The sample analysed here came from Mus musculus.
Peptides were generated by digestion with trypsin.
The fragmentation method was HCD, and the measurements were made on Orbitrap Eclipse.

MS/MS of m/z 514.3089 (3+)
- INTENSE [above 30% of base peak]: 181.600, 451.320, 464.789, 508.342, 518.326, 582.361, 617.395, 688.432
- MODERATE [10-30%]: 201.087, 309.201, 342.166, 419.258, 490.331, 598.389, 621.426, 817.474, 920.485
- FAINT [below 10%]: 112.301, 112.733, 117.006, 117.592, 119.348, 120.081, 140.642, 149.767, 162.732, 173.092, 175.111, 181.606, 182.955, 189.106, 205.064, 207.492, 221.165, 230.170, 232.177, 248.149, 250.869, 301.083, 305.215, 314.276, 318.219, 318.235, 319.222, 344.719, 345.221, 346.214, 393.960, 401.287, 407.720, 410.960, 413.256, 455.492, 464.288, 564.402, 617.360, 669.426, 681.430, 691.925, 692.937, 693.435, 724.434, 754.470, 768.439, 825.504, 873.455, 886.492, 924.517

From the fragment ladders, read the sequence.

Charge 3+ and m/z 514.3089 put the neutral mass of the precursor at 1539.905 Da.

From the C-terminus, the y series, with water plus one proton (19.018) as its origin:
y1 451.320: +432.302 = K(+304.21)
y2 508.342: +57.022 = G
y3 621.426: +113.084 = L/I
y4 724.434: +103.008 = C
y6 924.517: +200.083 = a gap that could be A + E
Step from the last y ion to MH+: 616.40 = maybe R + R, after taking off the terminal +304.21

b series, N-terminal residue first, counted from a proton (1.007):
b1 419.258: +418.251 = N with the terminal +304.21
b2 518.326: +99.068 = V
b3 617.395: +99.069 = V
b4 688.432: +71.037 = A
b5 817.474: +129.042 = E
b6 920.485: +103.011 = C
What is left from the last b ion to MH+ less water: 602.42 = a gap (residues unknown)

Spectrum assigned to [TMTpro]-NVVAECLGK[TMTpro] (calc. 1539.894 Da). The mass differences alone cannot distinguish L from I.

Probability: 90%
Interpreted peaks: internal-AE-CO (173.092) | internal-AE (201.087) | tag ion (305.215) | b1 (419.258) | y1 (451.320) | a2 (490.331) | y2 (508.342) | b2 (518.326) | b3 (617.395) | y3 (621.426) | b4 (688.432) | y4 (724.434) | b5 (817.474) | b6 (920.485) | y6 (924.517)